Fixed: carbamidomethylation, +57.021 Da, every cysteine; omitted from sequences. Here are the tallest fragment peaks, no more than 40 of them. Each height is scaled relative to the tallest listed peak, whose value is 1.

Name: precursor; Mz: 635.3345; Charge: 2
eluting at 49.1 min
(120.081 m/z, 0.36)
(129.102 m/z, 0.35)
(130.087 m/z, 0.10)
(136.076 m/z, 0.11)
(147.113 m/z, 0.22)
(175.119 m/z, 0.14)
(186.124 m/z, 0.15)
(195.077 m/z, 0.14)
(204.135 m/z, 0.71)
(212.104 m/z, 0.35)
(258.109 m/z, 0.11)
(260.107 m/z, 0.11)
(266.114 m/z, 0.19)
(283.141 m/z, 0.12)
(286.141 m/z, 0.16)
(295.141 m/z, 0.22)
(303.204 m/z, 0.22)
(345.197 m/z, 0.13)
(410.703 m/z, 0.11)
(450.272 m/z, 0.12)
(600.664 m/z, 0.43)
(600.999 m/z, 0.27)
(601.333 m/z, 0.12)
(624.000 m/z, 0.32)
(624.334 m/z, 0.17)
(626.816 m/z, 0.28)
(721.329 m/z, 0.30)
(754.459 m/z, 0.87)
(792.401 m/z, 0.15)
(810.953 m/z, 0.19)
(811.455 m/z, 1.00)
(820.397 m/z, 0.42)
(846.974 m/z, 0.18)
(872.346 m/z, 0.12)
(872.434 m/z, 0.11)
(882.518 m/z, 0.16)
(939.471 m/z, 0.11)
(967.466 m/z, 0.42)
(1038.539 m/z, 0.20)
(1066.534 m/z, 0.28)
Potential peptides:
1. RDSTFNVFVGK - 99%
PTMs: none | Precursor mass error: +2.4 ppm | Backbone bonds with an ion: 5 of 10 | Precursor neutral mass: 1268.654 Da | Termini: one end was not made by the enzyme
Identified fragments:
* 120.081 = immonium F
* 129.102 = y1-H2O
* 130.087 = y1-NH3
* 147.113 = y1
* 186.124 = y2-H2O
* 204.135 = y2
* 295.141 = b5-H2O 2+
* 303.204 = y3
* 410.703 = b7 2+
* 450.272 = y4
* 626.816 = parent-NH3 2+
* 721.329 = b6
* 792.401 = a7
* 820.397 = b7
* 939.471 = a8
* 967.466 = b8
* 1038.539 = a9
* 1066.534 = b9

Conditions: Sample source (organism): Cricetulus griseus. Experimental condition: strain: CHO-K1GS (non-antibody producing); material: cell pellet; medium: CD FortiCHO with 4 mM L-glutamine; treatment: cycloheximide before harvest; dose: 100 µg/ml for 5 min; time: 96 h (exponential phase). Protease for the digest: trypsin. Note that the data were acquired on Orbitrap Eclipse with HCD fragmentation.